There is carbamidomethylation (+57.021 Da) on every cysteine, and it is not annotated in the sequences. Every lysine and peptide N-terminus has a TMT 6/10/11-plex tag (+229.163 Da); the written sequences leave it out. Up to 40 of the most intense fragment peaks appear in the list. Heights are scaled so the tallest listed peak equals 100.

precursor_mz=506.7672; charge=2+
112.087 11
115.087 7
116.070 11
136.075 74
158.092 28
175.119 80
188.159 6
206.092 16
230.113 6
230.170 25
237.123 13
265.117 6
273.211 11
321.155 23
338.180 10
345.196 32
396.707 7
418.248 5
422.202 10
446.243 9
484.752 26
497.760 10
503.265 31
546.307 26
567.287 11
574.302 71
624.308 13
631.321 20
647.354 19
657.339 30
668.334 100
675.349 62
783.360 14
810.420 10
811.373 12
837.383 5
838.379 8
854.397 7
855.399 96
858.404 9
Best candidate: DTGATYR
Match confidence: 0.99
Mods: only the fixed ones
Calculated mass: 1011.5188 Da
Explained intensity: 71%
Cleavages seen: 6 of 6
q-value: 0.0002
Observed mass: 1011.520 Da
Identified fragments:
y6 668.334
y1 175.119
imm Y 136.075
b4 574.302
b5 675.349
b1 345.196
b3 503.265
b5-H2O 657.339
y1-NH3 158.092
a4 546.307
intact tag 230.170
y2-NH3 321.155
a5 647.354
int(TY-CO) 237.123
y5 567.287
imm R-NH3 112.087
parent-H2O++ 497.760
y3-NH3 422.202
y2 338.180
b2 446.243
int(TY) 265.117
int(TGA) 230.113
a2 418.248

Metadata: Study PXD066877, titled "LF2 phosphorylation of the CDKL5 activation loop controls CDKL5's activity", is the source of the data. Taxonomy: Chlamydomonas reinhardtii. Experimental condition: method: TMT 6-plex, Q Exactive Plus. Protease: trypsin. Fragmented using HCD.